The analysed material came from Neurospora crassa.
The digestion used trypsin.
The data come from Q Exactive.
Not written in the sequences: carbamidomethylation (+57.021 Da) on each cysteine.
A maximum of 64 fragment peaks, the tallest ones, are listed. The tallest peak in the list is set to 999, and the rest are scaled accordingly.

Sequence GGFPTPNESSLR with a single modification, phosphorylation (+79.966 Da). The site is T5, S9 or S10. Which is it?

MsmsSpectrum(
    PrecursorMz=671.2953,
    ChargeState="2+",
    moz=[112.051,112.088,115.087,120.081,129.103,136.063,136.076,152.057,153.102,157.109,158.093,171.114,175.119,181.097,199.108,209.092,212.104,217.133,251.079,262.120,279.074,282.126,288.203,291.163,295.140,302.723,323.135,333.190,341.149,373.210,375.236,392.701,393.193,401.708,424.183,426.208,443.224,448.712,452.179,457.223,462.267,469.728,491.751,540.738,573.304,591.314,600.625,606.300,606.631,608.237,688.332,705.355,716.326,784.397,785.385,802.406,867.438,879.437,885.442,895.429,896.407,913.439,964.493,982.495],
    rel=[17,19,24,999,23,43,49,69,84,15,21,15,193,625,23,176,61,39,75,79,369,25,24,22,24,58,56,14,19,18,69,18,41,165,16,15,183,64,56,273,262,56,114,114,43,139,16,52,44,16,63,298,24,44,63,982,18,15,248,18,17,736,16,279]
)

The signal assigned to y4+ at 462.267, y6+ at 705.355 and y7+ at 802.406 is compatible with T5 and not with S9. The site that agrees with y4+ at 462.267, y6+ at 705.355 and y7+ at 802.406 is T5 and not S10. site: T5 | peptide: GGFPT(ph)PNESSLR.

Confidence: high, 99%
Assignments:
| m/z | ion |
|---|---|
| 112.088 | imm(R-NH3) |
| 120.081 | imm(F) |
| 157.109 | y1-H2O+ |
| 158.093 | y1-NH3+ |
| 175.119 | y1+ |
| 212.104 | PN internal |
| 251.079 | PT(ph)-CO internal |
| 262.120 | b3+ |
| 279.074 | PT(ph) internal |
| 288.203 | y2+ |
| 323.135 | PNE-H2O internal |
| 341.149 | PNE internal |
| 375.236 | y3+ |
| 392.701 | y7-H2O++ |
| 393.193 | y7-NH3++ |
| 401.708 | y7++ |
| 443.224 | y8-H3PO4++ |
| 462.267 | y4+ |
| 491.751 | y9-H3PO4++ |
| 540.738 | y9++ |
| 573.304 | y5-H2O+ |
| 591.314 | y5+ |
| 688.332 | y6-NH3+ |
| 705.355 | y6+ |
| 784.397 | y7-H2O+ |
| 785.385 | y7-NH3+ |
| 802.406 | y7+ |
| 885.442 | y8-H3PO4+ |
| 982.495 | y9-H3PO4+ |